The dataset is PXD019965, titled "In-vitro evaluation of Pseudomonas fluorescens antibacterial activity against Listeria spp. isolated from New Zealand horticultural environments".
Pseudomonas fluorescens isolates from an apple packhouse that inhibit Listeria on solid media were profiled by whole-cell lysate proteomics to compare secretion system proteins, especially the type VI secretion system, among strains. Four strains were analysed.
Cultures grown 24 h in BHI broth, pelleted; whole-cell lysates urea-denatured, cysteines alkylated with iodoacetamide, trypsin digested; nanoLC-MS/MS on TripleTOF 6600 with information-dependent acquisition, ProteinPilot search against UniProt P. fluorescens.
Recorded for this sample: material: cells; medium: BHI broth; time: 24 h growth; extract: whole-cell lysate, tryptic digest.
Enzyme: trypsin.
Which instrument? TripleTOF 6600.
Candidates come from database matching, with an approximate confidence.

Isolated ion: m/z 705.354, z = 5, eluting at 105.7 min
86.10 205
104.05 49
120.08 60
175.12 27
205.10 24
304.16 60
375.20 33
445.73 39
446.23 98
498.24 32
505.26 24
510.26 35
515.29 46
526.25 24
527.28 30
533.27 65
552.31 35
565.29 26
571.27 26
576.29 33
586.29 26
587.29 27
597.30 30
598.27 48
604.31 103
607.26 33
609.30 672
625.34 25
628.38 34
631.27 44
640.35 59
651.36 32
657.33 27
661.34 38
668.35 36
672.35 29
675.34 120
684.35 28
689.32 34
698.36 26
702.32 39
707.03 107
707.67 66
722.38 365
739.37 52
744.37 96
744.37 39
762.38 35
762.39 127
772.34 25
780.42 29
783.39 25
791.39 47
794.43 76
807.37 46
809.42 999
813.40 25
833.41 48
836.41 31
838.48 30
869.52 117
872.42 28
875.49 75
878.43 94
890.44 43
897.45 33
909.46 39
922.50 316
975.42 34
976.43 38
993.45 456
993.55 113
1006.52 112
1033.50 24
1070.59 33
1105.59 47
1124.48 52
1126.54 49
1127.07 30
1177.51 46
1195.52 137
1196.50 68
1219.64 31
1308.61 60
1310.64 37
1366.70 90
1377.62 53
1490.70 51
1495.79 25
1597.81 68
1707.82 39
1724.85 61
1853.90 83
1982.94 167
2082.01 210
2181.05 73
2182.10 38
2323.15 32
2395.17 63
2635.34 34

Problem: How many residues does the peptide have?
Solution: The peptide is 36 residues long.

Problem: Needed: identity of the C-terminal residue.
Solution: K = lysine.

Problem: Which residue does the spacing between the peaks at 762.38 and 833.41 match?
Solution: It works out to 71.03, which fits alanine (A) (residue mass 71.04).

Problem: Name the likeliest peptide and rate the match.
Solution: FGVSAAAASAGPAAAAAVVEEQTEFNVMLTEAGEKK (near certain)

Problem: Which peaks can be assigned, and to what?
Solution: y6 = 661.34, y7 = 762.39, y8 = 875.49, y9 = 1006.52, y10 = 1105.59, y11 = 1219.64, y12 = 1366.70, y15 = 1724.85, y16 = 1853.90, y17 = 1982.94, y18 = 2082.01, y19 = 2181.05, y20^2+ = 1126.54, y21 = 2323.15, y25^3+ = 878.43, y26^3+ = 897.45, b2 = 205.10, b3 = 304.16, b6 = 533.27, b7 = 604.31, b8 = 675.34, b9 = 762.38, b10 = 833.41, b11 = 890.44, y5-NH3 = 515.29, y13-H2O^2+ = 739.37, y15-NH3 = 1707.82, b7-H2O = 586.29, b8-H2O = 657.33, b9-H2O = 744.37, b11-H2O = 872.42, L/I immonium = 86.10, M immonium = 104.05, F immonium = 120.08
Probable co-eluting peptide: QYAPM[Oxidation]SIADMALSLYAAER (3+), giving y1 = 175.12, y3 = 375.20, y4 = 446.23, b5 = 607.26, y5 = 609.30, b7 = 807.37, y7 = 809.42, y8 = 922.50, b10 = 1124.48, b11 = 1195.52, y12 = 1310.64